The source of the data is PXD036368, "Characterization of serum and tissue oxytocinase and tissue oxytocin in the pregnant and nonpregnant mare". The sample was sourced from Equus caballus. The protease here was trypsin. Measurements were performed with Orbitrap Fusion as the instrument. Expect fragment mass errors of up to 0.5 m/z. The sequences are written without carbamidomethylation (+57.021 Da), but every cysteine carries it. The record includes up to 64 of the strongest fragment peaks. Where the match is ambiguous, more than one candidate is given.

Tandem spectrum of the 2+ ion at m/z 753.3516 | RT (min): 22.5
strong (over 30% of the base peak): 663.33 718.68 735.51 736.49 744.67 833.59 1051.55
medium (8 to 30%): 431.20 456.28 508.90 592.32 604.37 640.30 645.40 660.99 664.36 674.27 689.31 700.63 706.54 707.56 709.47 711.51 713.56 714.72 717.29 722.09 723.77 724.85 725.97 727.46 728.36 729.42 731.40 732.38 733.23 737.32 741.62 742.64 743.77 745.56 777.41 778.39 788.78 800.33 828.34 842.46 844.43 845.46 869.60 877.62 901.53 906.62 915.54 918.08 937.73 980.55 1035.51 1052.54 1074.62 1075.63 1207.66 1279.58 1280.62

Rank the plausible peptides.
LLDEEEATDSDLR (99%)

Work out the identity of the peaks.
parent-H2O 2+ = 744.67, y6 = 706.54, y7 = 777.41, y11 = 1279.58, y6 M+1 = 707.56, b6 = 729.42, y8 = 906.62, y7 M+1 = 778.39, y9 = 1035.51, b8 = 901.53, b7 = 800.33, y11 2+ = 640.30, y11 M+1 = 1280.62

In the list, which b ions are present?
b6, b7 and b8.

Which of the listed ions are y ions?
y6, y7, y8, y9 and y11.